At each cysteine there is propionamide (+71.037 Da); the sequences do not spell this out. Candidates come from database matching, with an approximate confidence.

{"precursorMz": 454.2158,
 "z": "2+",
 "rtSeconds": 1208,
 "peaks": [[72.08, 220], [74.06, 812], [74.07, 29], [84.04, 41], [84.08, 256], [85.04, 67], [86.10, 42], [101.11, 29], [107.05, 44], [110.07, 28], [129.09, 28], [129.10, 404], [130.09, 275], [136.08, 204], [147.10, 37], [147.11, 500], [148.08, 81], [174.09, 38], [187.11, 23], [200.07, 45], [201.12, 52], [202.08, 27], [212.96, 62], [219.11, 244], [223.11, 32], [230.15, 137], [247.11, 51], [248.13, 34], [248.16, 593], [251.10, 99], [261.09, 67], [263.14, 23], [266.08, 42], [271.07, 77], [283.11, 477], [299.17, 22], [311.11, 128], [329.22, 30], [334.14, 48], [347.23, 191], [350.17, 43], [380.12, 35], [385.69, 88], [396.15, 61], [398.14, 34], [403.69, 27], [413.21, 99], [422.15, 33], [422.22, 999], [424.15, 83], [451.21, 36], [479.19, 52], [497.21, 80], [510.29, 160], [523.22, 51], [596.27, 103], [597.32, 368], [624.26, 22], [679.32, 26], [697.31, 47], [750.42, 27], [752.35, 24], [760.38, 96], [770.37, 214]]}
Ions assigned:
  147.11 y1
  248.16 y2
  347.23 y3
  510.29 y4
  597.32 y5
  299.17 y5^2
  311.11 b2
  398.14 b3
  129.10 y1-H2O
  130.09 y1-NH3
  230.15 y2-H2O
  329.22 y3-H2O
  247.11 b2-CH4SO
  334.14 b3-CH4SO
  380.12 b3-H2O
  596.27 b5-CH4SO
  283.11 a2
  422.22 precursor-CH4SO^2
  201.12 internal VT
  223.11 internal YS-CO
  251.10 internal YS
  263.14 internal YV
  350.17 internal SYV
  451.21 internal SYVT
  72.08 immonium V
  74.06 immonium T
  84.08 immonium K-NH3
  101.11 immonium K
  136.08 immonium Y
Proposed peptides:
1. M[Oxidation]YSYVTK	99%
Precursor mass error: +1.5 ppm | Intensity explained: 75% | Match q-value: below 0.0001 | From protein: S-formylglutathione hydrolase (ESD, Q08E20) | Location: 120-126 | Organism: Bos taurus | Precursor neutral mass: 906.417 Da

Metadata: The biological source of the sample is Bos taurus. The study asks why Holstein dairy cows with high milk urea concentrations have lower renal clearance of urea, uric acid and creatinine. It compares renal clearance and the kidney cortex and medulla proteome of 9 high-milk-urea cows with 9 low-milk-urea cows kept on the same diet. Sample details: strain: German Holstein; material: kidney cortex and medulla; medium: total mixed ration, 15% crude protein. Digestion was done with trypsin. Instrument = Q Exactive HF.